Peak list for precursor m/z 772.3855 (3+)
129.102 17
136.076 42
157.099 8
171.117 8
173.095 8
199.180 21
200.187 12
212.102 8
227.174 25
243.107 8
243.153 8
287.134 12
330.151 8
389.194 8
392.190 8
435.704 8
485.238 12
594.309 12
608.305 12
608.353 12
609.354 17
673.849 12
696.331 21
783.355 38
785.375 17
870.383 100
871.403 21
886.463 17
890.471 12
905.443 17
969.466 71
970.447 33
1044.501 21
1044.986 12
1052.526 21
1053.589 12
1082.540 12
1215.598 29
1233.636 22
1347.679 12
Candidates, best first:
1. LLQSTQQSPSYIVSSEM[+15.9949]SVSK | 90%
Precursor mass error: -0.7 ppm
Explained intensity: 57%
Neutral mass: 2314.135 Da
Order taken from the database: Q3-S8, P9-Y11, E16-K21
Fragment assignments:
- 129.102: y1-18
- 136.076: Imm-Y
- 199.180: a2
- 227.174: b2
- 435.704: y8(2+)
- 485.238: y9(2+)
- 696.331: y6
- 783.355: y7
- 870.383: y8
- 886.463: b8
- 969.466: y9
- 1044.986: y19(2+)
- 1052.526: b10-18
- 1082.540: y10
- 1215.598: b11-18

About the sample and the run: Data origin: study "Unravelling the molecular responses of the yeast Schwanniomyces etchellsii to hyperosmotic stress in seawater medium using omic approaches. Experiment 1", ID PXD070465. Experimental condition: organism: Schwanniomyces etchellsii; strain: CECT 11406; material: yeast cells. The proteins were cleaved with trypsin. The instrument was TripleTOF 6600+.